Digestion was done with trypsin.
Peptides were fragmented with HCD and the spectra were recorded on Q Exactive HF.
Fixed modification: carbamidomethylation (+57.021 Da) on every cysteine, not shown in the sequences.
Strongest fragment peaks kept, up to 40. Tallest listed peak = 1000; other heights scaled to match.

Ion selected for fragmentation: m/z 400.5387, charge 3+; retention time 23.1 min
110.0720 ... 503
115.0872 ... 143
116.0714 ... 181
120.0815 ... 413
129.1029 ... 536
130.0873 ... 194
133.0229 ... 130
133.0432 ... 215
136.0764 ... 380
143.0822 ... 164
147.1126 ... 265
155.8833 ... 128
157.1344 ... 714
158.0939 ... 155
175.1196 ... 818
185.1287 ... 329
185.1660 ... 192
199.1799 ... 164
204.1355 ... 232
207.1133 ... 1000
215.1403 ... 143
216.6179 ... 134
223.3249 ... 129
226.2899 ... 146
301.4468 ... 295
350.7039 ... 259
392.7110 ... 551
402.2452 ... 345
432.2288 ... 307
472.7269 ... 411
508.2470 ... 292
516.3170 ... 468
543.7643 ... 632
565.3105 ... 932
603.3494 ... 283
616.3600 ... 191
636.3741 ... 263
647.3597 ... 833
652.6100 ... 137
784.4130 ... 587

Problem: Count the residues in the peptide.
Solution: It has 10 residues.

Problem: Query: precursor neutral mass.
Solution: Result 1198.594 Da; calc: (m/z − 1.00728) × 3.

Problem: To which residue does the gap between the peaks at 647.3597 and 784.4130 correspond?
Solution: The peaks are 137.0533 apart, matching histidine (H) with residue mass 137.0589.

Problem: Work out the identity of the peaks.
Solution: immonium H (110.0720), int AA-CO (115.0872), immonium C(cam) (133.0432), int AA (143.0822), a2 (157.1344), y1-NH3 (158.0939), y1 (175.1196), b2 (185.1287), y6^2 (392.7110), y7^2 (472.7269), y8^2 (508.2470), y4 (516.3170), y9^2 (543.7643), y5 (647.3597), y6 (784.4130)

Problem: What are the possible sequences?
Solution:
#1 LAACHMELVR (confident, 99%)

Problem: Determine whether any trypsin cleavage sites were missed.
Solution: Zero missed sites.

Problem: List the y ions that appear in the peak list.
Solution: y1, y4, y5, y6, y7, y8 and y9.

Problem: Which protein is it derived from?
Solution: F-BAR domain only protein 2 (fcho2, Q502I9), residues 83 to 92.

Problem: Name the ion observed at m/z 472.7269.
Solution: Peak m/z 472.7269 -> y7^2: the last 7 residues (CHMELVR), charge 2+.